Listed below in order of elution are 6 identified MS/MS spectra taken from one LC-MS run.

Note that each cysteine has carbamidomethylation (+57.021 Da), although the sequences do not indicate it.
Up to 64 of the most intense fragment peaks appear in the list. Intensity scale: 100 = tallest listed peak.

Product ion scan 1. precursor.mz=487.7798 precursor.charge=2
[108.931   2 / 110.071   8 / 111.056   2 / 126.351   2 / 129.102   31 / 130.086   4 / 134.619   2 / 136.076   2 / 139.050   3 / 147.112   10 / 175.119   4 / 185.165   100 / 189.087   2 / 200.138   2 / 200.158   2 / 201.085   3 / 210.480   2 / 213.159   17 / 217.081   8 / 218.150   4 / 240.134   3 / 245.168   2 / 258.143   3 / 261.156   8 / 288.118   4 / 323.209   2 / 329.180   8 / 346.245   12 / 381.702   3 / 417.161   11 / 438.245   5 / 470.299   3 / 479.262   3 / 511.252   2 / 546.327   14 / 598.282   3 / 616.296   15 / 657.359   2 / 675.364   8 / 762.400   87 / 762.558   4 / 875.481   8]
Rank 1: VISEAEKAK, probability 99%
Monoisotopic mass: 973.5444 Da
Fragment ions: 147.112: y(1), 218.150: y(2), 346.245: y(3), 546.327: y(5), 675.364: y(6), 762.400: y(7), 381.702: y(7) 2+, 875.481: y(8), 438.245: y(8) 2+, 213.159: b(2), 129.102: y(1)-H2O, 130.086: y(1)-NH3, 200.138: y(2)-H2O, 657.359: y(6)-H2O, 329.180: y(6)-H2O 2+, 185.165: a(2), 479.262: precursor-NH3 2+, 189.087: internal SE-CO, 201.085: internal EA, 217.081: internal SE, 240.134: internal EK-H2O, 258.143: internal EK, 288.118: internal SEA, 417.161: internal SEAE

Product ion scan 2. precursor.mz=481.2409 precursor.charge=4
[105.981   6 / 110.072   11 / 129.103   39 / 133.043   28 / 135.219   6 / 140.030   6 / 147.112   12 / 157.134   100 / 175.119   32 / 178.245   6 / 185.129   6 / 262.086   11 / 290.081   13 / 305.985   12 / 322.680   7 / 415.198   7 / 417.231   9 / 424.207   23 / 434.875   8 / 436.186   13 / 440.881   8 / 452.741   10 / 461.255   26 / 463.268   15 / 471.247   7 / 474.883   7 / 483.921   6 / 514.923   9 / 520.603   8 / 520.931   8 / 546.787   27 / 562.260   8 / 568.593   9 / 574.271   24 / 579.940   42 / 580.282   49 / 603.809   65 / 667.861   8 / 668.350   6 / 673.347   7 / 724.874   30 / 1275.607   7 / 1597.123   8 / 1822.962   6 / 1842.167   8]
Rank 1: AICENKNGNPHRENLR, probability 90%
Monoisotopic mass: 1920.9337 Da
Fragment ions: 175.119: y(1), 461.255: y(7) 2+, 546.787: y(9) 2+, 603.809: y(10) 2+, 667.861: y(11) 2+, 724.874: y(12) 2+, 579.940: y(14) 3+, 185.129: b(2), 452.741: y(7)-NH3 2+, 157.134: a(2), 262.086: internal CE-CO, 290.081: internal CE, 110.072: immonium H, 133.043: immonium C(cam)

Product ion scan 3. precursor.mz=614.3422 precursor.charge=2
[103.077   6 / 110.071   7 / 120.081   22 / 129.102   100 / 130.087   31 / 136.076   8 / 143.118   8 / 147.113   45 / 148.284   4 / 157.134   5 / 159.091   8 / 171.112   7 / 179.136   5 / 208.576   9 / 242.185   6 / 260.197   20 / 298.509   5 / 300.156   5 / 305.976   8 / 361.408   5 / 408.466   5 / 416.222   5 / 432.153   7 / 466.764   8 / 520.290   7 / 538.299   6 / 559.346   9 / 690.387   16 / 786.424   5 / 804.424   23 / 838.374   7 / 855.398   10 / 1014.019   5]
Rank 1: [Gln->pyro-Glu]-QALKNMGEILK, probability 99%
Monoisotopic mass: 1226.6693 Da
Fragment ions: 147.113: y(1), 260.197: y(2), 559.346: y(5), 690.387: y(6), 804.424: y(7), 466.764: y(8) 2+, 538.299: b(5), 855.398: b(8), 129.102: y(1)-H2O, 130.087: y(1)-NH3, 242.185: y(2)-H2O, 786.424: y(7)-H2O, 520.290: b(5)-H2O, 838.374: b(8)-NH3, 300.156: internal GEI, 432.153: internal NMGE

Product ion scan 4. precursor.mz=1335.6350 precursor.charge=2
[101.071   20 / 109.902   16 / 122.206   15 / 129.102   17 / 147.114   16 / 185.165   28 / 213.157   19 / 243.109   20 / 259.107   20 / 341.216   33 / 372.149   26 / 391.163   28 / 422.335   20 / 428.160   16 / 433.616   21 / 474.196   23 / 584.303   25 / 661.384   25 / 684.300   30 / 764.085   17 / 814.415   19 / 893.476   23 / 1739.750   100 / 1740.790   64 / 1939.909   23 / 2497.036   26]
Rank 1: VIQNEFTVGEECELETMTGEKVK, probability 90%
Monoisotopic mass: 2669.2564 Da
Fragment ions: 147.114: y(1), 661.384: y(6), 893.476: y(8), 1739.750: y(15), 1939.909: y(17), 213.157: b(2), 341.216: b(3), 584.303: b(5), 129.102: y(1)-H2O, 814.415: b(7)-H2O, 185.165: a(2), 243.109: internal QN, 372.149: internal QNE, 391.163: internal NEF, 101.071: immonium Q

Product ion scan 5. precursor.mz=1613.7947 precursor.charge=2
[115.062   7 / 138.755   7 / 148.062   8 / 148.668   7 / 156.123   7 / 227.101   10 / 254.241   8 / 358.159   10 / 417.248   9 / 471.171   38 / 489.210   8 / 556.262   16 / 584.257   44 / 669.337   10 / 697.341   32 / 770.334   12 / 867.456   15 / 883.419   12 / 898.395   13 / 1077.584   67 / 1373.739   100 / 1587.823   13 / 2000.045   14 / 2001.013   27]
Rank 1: IPEDEIWQSEPESVDVPAQPITTTFLER, probability 90%
Monoisotopic mass: 3225.5718 Da
Fragment ions: 417.248: y(3), 867.456: y(7), 1077.584: y(9), 1373.739: y(12), 1587.823: y(14), 2000.045: y(18), 584.257: b(5), 697.341: b(6), 883.419: b(7), 556.262: a(5), 227.101: internal PE, 358.159: internal DEI, 471.171: internal PEDE, 770.334: internal PEDEIW

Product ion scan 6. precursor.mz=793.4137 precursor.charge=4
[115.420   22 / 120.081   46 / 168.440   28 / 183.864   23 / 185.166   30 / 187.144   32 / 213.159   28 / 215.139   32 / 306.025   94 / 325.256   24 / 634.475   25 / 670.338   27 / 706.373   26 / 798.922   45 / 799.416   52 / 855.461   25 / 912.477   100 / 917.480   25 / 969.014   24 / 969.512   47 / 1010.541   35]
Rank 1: ITGSIADGTDGFVINLGQGTDKLNLHFNPR, probability 90%
Monoisotopic mass: 3169.6156 Da
Fragment ions: 670.338: y(5), 1010.541: y(8), 706.373: y(12) 2+, 798.922: y(14) 2+, 855.461: y(15) 2+, 912.477: y(16) 2+, 969.014: y(17) 2+, 215.139: b(2), 187.144: a(2), 185.166: internal VI-CO, 213.159: internal VI, 120.081: immonium F, 799.416: y(14) 2+ M+1, 969.512: y(17) 2+ M+1

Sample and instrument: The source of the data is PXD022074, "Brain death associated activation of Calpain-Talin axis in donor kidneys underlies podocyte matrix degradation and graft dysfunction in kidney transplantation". organism=Homo sapiens. The sample: run type: fraction series; material: kidney cortex biopsy, pooled; fraction: gel slice 23. Proteins were subjected to digestion with trypsin. Instrument = Q Exactive HF.